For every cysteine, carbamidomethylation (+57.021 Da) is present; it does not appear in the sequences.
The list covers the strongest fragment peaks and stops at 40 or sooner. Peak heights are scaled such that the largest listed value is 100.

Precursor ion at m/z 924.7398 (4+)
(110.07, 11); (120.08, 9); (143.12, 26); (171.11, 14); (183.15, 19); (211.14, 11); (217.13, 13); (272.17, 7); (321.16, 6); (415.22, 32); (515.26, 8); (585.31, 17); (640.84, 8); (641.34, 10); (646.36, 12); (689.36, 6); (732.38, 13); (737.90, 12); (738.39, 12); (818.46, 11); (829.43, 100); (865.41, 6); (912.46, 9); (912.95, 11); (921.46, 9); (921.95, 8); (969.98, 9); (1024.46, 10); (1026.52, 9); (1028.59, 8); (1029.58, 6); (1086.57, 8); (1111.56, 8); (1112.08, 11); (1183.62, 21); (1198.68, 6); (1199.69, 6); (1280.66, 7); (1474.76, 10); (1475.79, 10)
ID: AVPIPPHPIYIPPSMMEHTLPPPPSGLPFNAQPR [0.90]
PTMs: none
Elemental formula: C173H263N43O43S2
Mass error: +3.9 ppm
Share of listed intensity explained: 69%
Protein: U2 snRNP-associated SURP motif-containing protein (U2SURP, O15042)
Protein's organism: Homo sapiens
Precursor neutral mass: 3694.930 Da
Order not shown by the fragments: A1-V2, P3-L20, S25-L27, N30-Q32, P33-R34
Fragment annotation:
- 272.17: y2
- 585.31: y5
- 732.38: y6
- 829.43: y7
- 415.22: y7(2+)
- 1086.57: y10
- 1183.62: y11
- 1280.66: y12
- 640.84: y12(2+)
- 689.36: y13(2+)
- 1474.76: y14
- 737.90: y14(2+)
- 171.11: b2
- 1111.56: b20(2+)
- 143.12: a2
- 183.15: internal-PI-CO
- 211.14: internal-PI
- 110.07: imm H
- 120.08: imm F
- 641.34: y12(2+) iso1
- 738.39: y14(2+) iso1

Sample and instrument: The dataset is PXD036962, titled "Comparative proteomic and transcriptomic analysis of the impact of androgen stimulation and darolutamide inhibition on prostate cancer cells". Sample from Homo sapiens. Experimental condition: strain: VCaP; material: prostate cancer cell line. Cleaved with trypsin. Peptides were fragmented with HCD and the spectra were recorded on Q Exactive Plus.